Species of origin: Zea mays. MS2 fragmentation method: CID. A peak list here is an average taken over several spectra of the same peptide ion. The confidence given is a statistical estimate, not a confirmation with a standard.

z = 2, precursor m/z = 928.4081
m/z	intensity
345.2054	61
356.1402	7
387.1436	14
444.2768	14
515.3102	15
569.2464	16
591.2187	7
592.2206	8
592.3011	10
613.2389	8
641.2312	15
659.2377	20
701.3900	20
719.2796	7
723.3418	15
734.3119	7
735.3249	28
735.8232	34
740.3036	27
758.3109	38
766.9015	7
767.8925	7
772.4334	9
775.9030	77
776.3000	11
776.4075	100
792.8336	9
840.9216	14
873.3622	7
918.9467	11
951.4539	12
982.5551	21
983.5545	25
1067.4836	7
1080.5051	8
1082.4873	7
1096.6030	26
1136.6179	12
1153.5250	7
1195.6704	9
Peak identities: 735.8232 is y13++ iso1, 735.3249 is y13++, 723.3418 is y7, 387.1436 is b4, 951.4539 is y9, 776.3000 is b7, 592.3011 is y6, 792.8336 is y14++, 1080.5051 is y10, 613.2389 is b6
Suggested sequence: AEADPEYEDLMASVGMK
Assignment confidence: fairly high
Molecular formula: C78H122N18O30S2
Calculated monoisotopic mass: 1854.8016 Da
Intensity explained: 20%
Residues whose order the peaks leave open: A1-A3, P5-E6, D9-L10, A12-K17